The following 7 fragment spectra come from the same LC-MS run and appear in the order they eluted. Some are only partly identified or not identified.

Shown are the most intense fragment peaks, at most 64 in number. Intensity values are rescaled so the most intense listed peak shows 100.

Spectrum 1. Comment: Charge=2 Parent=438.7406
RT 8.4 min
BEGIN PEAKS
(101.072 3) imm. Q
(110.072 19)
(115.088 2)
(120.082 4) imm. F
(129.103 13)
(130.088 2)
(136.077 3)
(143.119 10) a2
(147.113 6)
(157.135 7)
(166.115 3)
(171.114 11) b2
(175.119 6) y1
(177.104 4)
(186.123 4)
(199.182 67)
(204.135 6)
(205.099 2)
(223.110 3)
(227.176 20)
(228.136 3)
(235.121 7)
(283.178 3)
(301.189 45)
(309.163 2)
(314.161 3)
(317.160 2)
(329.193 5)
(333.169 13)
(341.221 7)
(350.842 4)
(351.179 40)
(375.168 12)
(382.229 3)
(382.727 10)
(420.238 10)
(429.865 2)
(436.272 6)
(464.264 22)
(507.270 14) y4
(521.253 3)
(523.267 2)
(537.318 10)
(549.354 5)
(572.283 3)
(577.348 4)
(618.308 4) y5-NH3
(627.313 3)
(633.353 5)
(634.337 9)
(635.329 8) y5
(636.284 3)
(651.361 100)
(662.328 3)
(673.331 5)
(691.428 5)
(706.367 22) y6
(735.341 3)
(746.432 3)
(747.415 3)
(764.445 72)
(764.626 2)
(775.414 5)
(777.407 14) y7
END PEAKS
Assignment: VAAQGFQR
Estimated confidence: probable
Molecular formula: C38H61N13O11 | Explained intensity: 14% | Bonds covered: 5 of 7 | Protein match: Cyanophycin synthetase (DEACI_0520, A0A8S0XAI5) | Location: 782-789 | Neutral mass: 875.467 Da
Probably co-isolated: ILNVHPGK (2+, m/z 439.27): 147.113: y1 | 204.135: y2 | 227.176: b2 | 301.189: y3 | 341.221: b3 | 537.318: y5 | 577.348: b5 | 651.361: y6 | 764.445: y7

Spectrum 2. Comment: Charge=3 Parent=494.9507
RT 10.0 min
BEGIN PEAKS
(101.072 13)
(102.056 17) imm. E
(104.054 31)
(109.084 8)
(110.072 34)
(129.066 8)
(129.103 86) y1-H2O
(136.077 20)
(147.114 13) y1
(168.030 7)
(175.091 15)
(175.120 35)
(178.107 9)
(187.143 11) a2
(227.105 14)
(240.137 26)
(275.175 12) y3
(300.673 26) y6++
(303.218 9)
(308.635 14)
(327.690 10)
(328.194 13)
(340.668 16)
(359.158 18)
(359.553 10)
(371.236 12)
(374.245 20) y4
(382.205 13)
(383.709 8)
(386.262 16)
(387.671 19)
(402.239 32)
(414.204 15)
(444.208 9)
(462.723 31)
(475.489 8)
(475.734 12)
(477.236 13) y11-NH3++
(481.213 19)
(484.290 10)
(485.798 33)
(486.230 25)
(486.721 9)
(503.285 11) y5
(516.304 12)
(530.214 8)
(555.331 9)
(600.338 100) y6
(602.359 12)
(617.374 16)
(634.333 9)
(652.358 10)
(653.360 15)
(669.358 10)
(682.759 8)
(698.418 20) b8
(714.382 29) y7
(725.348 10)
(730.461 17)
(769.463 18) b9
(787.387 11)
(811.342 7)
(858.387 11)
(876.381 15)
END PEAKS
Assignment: LTKGLGAGANPEVGAK
Estimated confidence: probable
Molecular formula: C64H111N19O21 | Explained intensity: 33% | Bonds covered: 7 of 15 | Protein match: Cell division protein FtsZ (ftsZ, A0A8S0WHS3) | Location: 65-80 | Neutral mass: 1481.830 Da

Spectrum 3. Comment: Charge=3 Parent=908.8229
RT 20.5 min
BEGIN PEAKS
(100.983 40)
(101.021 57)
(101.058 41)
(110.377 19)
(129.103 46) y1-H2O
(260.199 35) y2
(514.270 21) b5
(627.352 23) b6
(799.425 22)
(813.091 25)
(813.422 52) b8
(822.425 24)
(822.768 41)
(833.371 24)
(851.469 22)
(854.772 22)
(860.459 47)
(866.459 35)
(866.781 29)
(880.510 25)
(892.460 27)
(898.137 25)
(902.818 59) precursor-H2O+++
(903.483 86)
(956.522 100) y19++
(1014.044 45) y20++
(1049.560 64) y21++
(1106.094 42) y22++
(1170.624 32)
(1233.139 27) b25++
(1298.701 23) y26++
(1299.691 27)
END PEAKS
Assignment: KAGEQLADGGLSPMVGRDEKGPTAVLK
Estimated confidence: possible
Neutral mass: 2723.447 Da

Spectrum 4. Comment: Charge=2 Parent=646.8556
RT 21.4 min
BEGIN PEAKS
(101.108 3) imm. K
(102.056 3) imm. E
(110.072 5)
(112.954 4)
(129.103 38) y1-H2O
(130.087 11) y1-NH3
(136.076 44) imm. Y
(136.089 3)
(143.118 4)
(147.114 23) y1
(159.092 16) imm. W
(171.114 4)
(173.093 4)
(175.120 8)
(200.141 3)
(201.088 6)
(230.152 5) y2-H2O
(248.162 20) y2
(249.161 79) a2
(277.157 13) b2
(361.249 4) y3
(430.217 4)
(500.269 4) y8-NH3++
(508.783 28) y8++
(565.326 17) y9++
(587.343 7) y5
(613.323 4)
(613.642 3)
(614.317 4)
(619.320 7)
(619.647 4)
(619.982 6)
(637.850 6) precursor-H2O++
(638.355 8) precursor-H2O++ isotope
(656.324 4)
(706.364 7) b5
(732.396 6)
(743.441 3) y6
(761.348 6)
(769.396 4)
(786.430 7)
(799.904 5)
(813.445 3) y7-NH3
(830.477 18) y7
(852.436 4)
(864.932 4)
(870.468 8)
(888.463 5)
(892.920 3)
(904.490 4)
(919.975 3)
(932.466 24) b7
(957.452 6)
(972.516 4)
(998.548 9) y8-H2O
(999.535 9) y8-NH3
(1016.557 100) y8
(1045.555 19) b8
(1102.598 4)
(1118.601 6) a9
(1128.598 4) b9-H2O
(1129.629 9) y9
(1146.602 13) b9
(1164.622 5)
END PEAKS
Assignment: YIWSRPEITK
Estimated confidence: confident
Molecular formula: C61H93N15O16 | Explained intensity: 78% | Bonds covered: 8 of 9 | Protein match: Spore cortex-lytic enzyme (DEACI_0390, A0A8S0VVL5) | Location: 210-219 | Neutral mass: 1291.697 Da

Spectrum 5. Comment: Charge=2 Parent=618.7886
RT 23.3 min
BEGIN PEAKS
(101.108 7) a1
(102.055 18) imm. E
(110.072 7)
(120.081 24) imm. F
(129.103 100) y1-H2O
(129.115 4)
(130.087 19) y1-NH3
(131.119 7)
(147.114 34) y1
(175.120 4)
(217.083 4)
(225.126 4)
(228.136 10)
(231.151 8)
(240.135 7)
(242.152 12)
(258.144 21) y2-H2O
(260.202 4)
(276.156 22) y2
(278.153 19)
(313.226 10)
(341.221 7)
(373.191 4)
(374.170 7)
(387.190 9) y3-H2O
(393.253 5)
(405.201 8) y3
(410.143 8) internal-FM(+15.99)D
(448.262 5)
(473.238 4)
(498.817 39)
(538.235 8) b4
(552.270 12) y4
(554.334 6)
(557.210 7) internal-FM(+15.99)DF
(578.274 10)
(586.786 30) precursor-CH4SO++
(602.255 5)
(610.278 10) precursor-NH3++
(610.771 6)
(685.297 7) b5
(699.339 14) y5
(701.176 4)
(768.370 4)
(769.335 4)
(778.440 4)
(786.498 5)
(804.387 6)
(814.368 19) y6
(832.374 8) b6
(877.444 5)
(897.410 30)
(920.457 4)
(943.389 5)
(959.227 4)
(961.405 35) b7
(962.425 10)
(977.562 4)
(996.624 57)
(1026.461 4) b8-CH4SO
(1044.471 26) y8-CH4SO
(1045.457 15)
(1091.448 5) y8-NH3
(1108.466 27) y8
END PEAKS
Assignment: KFM(+15.99)DFFEEK
Estimated confidence: confident
Molecular formula: C58H81N11O17S | Explained intensity: 57% | Bonds covered: 7 of 8 | Protein match: Uncharacterized protein (DEACI_1926, A0A8S0WFQ9) | Location: 10-18 | Neutral mass: 1235.563 Da

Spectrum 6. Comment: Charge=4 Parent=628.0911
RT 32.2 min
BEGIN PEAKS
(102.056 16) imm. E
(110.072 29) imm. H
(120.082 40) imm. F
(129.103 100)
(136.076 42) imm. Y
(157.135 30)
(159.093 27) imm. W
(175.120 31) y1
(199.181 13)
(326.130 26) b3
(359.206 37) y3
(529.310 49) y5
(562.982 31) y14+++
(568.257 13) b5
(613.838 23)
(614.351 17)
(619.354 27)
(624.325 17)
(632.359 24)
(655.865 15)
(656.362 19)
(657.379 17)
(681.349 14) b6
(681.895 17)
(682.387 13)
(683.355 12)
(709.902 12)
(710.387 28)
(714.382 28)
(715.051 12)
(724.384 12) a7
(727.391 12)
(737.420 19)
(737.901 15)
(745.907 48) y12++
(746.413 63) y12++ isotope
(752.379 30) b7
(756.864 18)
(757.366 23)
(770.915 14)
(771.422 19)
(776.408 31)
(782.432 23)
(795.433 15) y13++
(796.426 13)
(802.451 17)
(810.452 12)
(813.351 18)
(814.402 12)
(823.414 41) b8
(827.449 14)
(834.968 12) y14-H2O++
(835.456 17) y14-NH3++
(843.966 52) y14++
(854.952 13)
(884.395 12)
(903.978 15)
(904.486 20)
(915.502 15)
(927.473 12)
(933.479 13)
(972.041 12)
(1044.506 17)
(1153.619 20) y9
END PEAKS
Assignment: MGHIELAAPVSHIWYFKGIPSR
Estimated confidence: confident
Molecular formula: C118H177N31O28S | Explained intensity: 45% | Bonds covered: 11 of 21 | Protein match: DNA-directed RNA polymerase subunit beta' (rpoC, A0A8S0WLQ8) | Location: 92-113 | Neutral mass: 2508.335 Da

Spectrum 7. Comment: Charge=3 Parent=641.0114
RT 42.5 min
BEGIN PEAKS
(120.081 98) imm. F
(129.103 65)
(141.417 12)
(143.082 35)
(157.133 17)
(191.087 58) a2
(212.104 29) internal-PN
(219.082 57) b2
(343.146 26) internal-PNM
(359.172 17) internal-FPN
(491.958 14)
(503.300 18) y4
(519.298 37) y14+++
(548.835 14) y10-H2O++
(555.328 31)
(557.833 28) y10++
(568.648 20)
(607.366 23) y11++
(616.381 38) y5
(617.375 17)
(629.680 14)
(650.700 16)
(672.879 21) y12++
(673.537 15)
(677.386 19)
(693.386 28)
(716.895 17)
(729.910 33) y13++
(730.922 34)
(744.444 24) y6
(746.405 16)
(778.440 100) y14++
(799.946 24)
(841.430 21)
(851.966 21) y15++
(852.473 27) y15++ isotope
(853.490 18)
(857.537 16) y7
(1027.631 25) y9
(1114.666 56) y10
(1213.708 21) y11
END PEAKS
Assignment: SMFPNMVSGILQIAKER
Estimated confidence: confident
Molecular formula: C84H141N23O24S2 | Explained intensity: 64% | Bonds covered: 11 of 16 | Protein match: CO dehydrogenase flavoprotein-like, FAD-binding, subdomain 2 (DEACI_0105, A0A8S0WDR4) | Location: 346-362 | Neutral mass: 1920.012 Da

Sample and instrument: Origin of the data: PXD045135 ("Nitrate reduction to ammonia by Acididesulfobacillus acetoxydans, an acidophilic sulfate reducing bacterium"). Sample from Acididesulfobacillus acetoxydans. Sample details: strain: DSM 29876; material: cells; medium: anoxic basal medium with glycerol and yeast extract; time: mid-exponential phase; treatment: sulfate as electron acceptor (20 mM sulfate). Digestion enzyme: trypsin. Acquisition: HCD on Orbitrap Exploris 480.